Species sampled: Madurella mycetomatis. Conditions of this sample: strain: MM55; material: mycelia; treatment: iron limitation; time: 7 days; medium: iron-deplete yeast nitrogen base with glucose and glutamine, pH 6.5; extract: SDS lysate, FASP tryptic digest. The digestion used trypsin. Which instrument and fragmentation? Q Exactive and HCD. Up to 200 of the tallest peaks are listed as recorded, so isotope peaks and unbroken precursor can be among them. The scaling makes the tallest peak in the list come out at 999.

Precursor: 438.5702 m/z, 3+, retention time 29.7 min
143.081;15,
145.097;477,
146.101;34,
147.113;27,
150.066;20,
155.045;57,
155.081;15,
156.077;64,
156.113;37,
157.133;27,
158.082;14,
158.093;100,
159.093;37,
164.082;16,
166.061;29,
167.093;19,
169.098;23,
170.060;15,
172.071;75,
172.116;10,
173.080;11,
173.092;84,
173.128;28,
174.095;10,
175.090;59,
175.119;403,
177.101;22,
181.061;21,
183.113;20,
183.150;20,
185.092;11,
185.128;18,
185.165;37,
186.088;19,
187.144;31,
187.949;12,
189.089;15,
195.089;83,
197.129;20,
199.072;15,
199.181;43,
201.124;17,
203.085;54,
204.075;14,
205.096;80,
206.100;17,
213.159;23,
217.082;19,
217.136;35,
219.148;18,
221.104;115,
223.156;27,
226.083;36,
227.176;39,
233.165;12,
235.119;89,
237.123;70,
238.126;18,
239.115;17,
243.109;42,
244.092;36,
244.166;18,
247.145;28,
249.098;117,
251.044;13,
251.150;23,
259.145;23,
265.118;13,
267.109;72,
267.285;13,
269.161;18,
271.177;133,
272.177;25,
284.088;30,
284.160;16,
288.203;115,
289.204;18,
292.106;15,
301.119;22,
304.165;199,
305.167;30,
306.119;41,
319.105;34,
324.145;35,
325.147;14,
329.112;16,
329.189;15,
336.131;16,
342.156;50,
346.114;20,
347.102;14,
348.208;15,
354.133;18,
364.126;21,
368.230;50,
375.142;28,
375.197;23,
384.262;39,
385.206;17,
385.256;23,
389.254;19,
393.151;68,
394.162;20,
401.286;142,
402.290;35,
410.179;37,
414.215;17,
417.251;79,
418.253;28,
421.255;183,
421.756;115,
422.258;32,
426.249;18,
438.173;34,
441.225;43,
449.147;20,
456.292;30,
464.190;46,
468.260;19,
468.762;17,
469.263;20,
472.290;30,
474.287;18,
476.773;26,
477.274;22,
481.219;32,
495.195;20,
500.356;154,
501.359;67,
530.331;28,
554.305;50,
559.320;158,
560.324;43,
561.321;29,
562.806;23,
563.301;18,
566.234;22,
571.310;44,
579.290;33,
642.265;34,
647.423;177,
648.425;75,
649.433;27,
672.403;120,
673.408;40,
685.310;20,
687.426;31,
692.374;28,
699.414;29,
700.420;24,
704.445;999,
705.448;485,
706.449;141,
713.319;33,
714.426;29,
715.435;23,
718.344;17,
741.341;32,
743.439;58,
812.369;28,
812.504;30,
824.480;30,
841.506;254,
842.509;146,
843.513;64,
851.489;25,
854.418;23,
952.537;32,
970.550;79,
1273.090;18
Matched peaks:
ion	m/z
a2	145.097
a2 isotope	146.101
b2-18	155.081
y1-17	158.093
HG-28 internal	167.093
GN internal	172.071
b2	173.092
b2 isotope	174.095
y1	175.119
GF-28 internal	177.101
VI-28 internal	185.165
HG internal	195.089
IL-28 internal	199.181
GF internal	205.096
GF internal isotope	206.100
VI internal	213.159
FV-28 internal	219.148
NE-18 internal	226.083
IL internal	227.176
EH-28 internal	239.115
AGN internal	243.109
NE internal	244.092
FV internal	247.145
EH-18 internal	249.098
EH internal	267.109
y2-17	271.177
y2-17 isotope	272.177
y2	288.203
y2 isotope	289.204
GFV internal	304.165
GFV internal isotope	305.167
HGF internal	342.156
y3-17	384.262
y3	401.286
y3 isotope	402.290
GFVI internal	417.251
GFVI internal isotope	418.253
y7^2	421.255
y7^2 isotope	421.756
y7^2 2nd isotope	422.258
GNEH internal	438.173
HGFV internal	441.225
y8-18^2	476.773
y8-18^2 isotope	477.274
y4	500.356
y4 isotope	501.359
y10^2	571.310
y5	647.423
y5 isotope	648.425
y5 2nd isotope	649.433
y6	704.445
y6 isotope	705.448
y6 2nd isotope	706.449
y7-17	824.480
y7	841.506
y7 isotope	842.509
y7 2nd isotope	843.513
y8-18	952.537
y8	970.550
Proposed peptides: {"TAGNEHGFVILR": 0.99}
Modified residues: none
Matched intensity: 65%
Bond coverage: 9 of 11
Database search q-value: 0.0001
Protein: Phospho-2-dehydro-3-deoxyheptonate aldolase (MMYC01_209645, A0A175VQ54)
Taxon: Madurella mycetomatis
Observed mass: 1312.689 Da
Order not fixed by the main ion series: T1-A2, G3-N4